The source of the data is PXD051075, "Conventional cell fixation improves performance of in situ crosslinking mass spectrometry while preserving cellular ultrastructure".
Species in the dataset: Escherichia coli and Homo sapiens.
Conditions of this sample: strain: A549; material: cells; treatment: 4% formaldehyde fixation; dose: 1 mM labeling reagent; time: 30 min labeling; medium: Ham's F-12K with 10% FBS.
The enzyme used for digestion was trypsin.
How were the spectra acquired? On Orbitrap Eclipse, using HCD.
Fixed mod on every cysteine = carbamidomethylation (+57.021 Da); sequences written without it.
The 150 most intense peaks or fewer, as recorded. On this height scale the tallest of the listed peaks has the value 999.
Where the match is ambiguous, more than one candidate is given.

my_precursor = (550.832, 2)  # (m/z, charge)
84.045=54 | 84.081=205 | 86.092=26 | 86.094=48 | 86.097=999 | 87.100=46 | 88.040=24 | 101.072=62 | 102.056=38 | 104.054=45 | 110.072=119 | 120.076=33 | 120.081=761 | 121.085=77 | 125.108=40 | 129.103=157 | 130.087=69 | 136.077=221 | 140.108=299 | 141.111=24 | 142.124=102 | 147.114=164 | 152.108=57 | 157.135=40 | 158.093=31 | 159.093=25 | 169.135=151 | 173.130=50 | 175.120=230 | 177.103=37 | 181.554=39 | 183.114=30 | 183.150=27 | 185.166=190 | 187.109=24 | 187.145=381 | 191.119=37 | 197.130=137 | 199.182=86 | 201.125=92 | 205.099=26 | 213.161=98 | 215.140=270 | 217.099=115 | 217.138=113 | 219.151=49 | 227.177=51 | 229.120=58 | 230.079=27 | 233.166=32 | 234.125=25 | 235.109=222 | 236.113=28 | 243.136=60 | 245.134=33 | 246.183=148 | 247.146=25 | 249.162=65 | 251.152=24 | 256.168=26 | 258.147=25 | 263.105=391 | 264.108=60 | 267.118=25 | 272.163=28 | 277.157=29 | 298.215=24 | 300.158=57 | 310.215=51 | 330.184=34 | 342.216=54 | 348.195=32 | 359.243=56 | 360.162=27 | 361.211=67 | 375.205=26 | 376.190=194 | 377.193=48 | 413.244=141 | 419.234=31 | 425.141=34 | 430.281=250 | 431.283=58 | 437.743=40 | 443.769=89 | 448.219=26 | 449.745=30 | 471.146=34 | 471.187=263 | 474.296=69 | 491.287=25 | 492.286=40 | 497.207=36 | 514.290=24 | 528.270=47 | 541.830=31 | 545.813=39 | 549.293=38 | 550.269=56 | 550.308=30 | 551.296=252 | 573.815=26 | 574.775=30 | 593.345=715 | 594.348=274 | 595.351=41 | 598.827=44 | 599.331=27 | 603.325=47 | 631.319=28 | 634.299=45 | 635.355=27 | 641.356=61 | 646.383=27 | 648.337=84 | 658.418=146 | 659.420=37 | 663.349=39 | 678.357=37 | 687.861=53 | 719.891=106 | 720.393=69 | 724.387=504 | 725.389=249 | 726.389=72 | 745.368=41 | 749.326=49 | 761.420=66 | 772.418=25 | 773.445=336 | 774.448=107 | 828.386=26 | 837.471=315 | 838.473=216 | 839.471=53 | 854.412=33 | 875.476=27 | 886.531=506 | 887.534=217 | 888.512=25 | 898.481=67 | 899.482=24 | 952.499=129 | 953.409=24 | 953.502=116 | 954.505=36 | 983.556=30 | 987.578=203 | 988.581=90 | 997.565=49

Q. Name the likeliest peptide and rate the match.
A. LTLDK(prop)LDVK - 90%

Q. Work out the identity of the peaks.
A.
m/z 86.097: L/I immonium
m/z 886.531: y7
m/z 187.145: a2
m/z 773.445: y6
m/z 837.471: b7-H2O
m/z 215.140: b2
m/z 887.534: y7 M+1
m/z 838.473: b7-H2O M+1
m/z 84.081: K-NH3 immonium
m/z 987.578: y8
m/z 147.114: y1
m/z 129.103: y1-H2O
m/z 246.183: y2
m/z 658.418: y5
m/z 413.244: LDK(prop) internal
m/z 197.130: b2-H2O
m/z 774.448: y6 M+1
m/z 988.581: y8 M+1
m/z 443.769: y7(2+)
m/z 130.087: y1-NH3
m/z 474.296: y4
m/z 361.211: y3
m/z 839.471: b7-H2O M+2
m/z 310.215: b3-H2O
m/z 528.270: DK(prop)LD internal
m/z 87.100: L/I immonium M+1
m/z 659.420: y5 M+1
m/z 541.830: precursor-H2O(2+)
m/z 514.290: TLDK(prop) internal
m/z 88.040: D immonium

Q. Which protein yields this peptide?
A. Phosphoglycerate kinase 1 (PGK1, P00558, Homo sapiens), residues 7 to 15.

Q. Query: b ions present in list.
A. b2.

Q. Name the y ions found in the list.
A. y1, y2, y3, y4, y5, y6, y7 and y8.